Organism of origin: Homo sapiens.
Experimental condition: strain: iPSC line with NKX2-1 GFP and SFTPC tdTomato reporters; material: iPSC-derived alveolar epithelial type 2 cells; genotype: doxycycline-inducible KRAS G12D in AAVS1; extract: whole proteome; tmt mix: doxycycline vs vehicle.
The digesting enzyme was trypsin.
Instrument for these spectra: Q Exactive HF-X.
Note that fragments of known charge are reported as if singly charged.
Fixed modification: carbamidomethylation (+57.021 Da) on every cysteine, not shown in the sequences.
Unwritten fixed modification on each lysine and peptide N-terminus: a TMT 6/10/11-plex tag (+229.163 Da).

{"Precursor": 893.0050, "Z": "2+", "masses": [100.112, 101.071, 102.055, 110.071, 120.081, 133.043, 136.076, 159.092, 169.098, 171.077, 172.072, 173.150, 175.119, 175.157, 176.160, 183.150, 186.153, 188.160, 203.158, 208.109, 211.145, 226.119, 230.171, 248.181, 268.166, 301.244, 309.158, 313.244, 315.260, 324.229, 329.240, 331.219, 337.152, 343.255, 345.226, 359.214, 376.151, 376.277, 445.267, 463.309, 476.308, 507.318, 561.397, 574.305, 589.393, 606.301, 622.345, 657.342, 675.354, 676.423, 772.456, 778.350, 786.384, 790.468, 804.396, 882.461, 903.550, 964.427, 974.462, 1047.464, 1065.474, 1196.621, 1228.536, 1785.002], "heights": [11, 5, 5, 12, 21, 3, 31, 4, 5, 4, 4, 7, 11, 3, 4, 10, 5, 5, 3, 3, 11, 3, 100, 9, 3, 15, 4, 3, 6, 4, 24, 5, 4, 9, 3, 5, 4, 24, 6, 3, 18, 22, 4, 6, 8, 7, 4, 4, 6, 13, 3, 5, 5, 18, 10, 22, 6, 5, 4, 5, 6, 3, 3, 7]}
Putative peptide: VFISNIPYDMK (confidence 0.99)
PTMs: only the fixed ones
Formula: C78[13C]8H135N15[15N]2O21S
Theoretical neutral mass: 1783.9948 Da
Precursor mass error: +0.3 ppm
Protein: Myelin expression factor 2 (MYEF2, Q9P2K5)
Position in protein: 102-112
Organism: Homo sapiens
Fragment assignments: [(120.08, "imm(F)"), (136.08, "imm(Y)"), (230.17, "intact tag"), (301.24, "a1"), (329.24, "b1"), (376.15, "internal PYD"), (376.28, "y1"), (476.31, "b2"), (507.32, "y2"), (561.40, "a3"), (589.39, "b3"), (622.35, "y3"), (676.42, "b4"), (772.46, "b5-H2O"), (790.47, "b5"), (882.46, "y5"), (903.55, "b6"), (1196.62, "y8"), (1785.00, "precursor")]